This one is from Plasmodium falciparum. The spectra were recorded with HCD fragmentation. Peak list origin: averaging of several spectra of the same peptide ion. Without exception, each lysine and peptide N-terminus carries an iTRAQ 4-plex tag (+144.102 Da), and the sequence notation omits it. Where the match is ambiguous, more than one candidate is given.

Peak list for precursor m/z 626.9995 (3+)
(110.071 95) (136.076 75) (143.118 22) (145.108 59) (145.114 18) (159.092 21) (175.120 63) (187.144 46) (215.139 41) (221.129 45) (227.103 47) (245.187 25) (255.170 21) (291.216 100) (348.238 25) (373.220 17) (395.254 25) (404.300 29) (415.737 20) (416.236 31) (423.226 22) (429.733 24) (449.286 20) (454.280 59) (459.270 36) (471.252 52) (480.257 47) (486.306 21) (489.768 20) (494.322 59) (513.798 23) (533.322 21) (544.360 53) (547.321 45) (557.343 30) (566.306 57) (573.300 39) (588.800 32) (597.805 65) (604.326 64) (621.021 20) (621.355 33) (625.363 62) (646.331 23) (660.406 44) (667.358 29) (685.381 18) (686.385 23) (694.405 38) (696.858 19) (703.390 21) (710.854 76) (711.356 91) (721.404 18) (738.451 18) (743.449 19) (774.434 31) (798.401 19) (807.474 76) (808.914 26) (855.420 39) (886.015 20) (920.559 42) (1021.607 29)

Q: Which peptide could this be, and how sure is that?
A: HIVMIAGGTGMTPFFR
Certainty: 0.99

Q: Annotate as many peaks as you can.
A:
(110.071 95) [immonium H] (136.076 75) [none] (143.118 22) [none] (145.108 59) [tag ion] (145.114 18) [none] (159.092 21) [none] (175.120 63) [y1] (187.144 46) [none] (215.139 41) [none] (221.129 45) [none] (227.103 47) [none] (245.187 25) [none] (255.170 21) [none] (291.216 100) [none] (348.238 25) [none] (373.220 17) [none] (395.254 25) [b2] (404.300 29) [none] (415.737 20) [none] (416.236 31) [none] (423.226 22) [none] (429.733 24) [none] (449.286 20) [none] (454.280 59) [none] (459.270 36) [none] (471.252 52) [none] (480.257 47) [none] (486.306 21) [none] (489.768 20) [none] (494.322 59) [b3] (513.798 23) [none] (533.322 21) [none] (544.360 53) [none] (547.321 45) [none] (557.343 30) [none] (566.306 57) [y4] (573.300 39) [none] (588.800 32) [none] (597.805 65) [none] (604.326 64) [none] (621.021 20) [none] (621.355 33) [none] (625.363 62) [b4] (646.331 23) [none] (660.406 44) [none] (667.358 29) [y5] (685.381 18) [none] (686.385 23) [none] (694.405 38) [none] (696.858 19) [none] (703.390 21) [none] (710.854 76) [none] (711.356 91) [none] (721.404 18) [none] (738.451 18) [b5] (743.449 19) [none] (774.434 31) [none] (798.401 19) [y6] (807.474 76) [none] (808.914 26) [none] (855.420 39) [y7] (886.015 20) [none] (920.559 42) [none] (1021.607 29) [none]

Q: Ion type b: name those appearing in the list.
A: b2, b3, b4 and b5.

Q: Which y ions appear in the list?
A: y1, y4, y5, y6 and y7.

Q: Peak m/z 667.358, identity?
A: For m/z 667.358, the assignment is y5: the last 5 residues (TPFFR), charge 1+.